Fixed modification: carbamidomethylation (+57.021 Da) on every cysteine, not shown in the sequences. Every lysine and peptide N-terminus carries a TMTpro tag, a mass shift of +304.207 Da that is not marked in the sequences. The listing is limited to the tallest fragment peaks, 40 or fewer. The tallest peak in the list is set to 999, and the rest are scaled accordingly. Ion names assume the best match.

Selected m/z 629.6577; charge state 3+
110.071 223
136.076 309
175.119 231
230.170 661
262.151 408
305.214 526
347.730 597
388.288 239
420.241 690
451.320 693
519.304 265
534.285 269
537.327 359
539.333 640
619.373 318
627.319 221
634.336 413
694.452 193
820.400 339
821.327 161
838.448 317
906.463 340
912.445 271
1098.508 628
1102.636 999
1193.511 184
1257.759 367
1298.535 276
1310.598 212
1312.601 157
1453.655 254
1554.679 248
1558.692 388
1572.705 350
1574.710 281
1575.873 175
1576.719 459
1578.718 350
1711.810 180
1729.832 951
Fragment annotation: 451.32 = y1 | 694.45 = y3 | 347.73 = y3²⁺ | 534.29 = y6²⁺ | 627.32 = y8²⁺ | 420.24 = b1 | 634.34 = b3 | 820.40 = b5 | 1193.51 = b8 | 305.21 = whole tag
Call: DVDADEEDSRK
Conf.: near certain, 99%
PTMs: only the fixed ones; Chemical formula: C65[13C]14H129N17[15N]4O31; Intensity explained: 27%; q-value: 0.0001; Protein match: Eukaryotic translation initiation factor 2 subunit 2 (Eif2s2, Q99L45); Location: 53-63; Measured neutral mass: 1885.951 Da; Residues the ladder does not order: V2-D3, A4-D5, E6-D8, S9-R10

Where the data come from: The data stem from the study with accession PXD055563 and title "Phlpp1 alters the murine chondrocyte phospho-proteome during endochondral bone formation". Biological source: Mus musculus. Sample conditions: material: chondrocytes; extract: total protein (unenriched); fraction: 07. Digest: trypsin. Run on Orbitrap Fusion Lumos.